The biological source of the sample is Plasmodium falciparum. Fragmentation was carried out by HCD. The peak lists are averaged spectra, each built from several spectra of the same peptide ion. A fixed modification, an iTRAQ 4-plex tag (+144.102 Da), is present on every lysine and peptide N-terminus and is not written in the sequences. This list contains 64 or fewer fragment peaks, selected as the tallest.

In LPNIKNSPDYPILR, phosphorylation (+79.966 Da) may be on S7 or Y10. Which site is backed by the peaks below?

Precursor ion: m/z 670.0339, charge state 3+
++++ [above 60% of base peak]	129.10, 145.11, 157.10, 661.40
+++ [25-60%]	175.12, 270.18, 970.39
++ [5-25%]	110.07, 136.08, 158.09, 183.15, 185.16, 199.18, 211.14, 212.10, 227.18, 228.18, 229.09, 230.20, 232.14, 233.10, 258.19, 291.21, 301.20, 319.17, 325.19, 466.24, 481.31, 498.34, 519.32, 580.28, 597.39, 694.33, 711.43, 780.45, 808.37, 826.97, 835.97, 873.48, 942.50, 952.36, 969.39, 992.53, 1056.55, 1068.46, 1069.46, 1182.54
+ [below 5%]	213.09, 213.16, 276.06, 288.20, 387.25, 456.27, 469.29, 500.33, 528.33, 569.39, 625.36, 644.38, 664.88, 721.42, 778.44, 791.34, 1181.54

Ion(s) y5 at 661.40 and y7 at 873.48: match for S7, no match for Y10. The modified site is S7, giving LPNIKNS(+79.97)PDYPILR.

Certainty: 99%
Assigned peaks: 136.08 (immonium Y), 145.11 (whole tag), 158.09 (y1-NH3), 175.12 (y1), 230.20 (a1), 258.19 (b1), 288.20 (y2), 325.19 (int. PNI), 469.29 (b3), 481.31 (y4-NH3), 498.34 (y4), 500.33 (int. NIK), 519.32 (b7-H3PO4(2+)), 597.39 (int. PNIK), 625.36 (b9-H3PO4(2+)), 644.38 (y5-NH3), 661.40 (y5), 664.88 (y10-H3PO4(2+)), 711.43 (int. PNIKN), 721.42 (y11-H3PO4(2+)), 778.44 (y12-H3PO4(2+)), 826.97 (y13-H3PO4(2+)), 873.48 (y7), 942.50 (y8-H3PO4), 1056.55 (y9-H3PO4)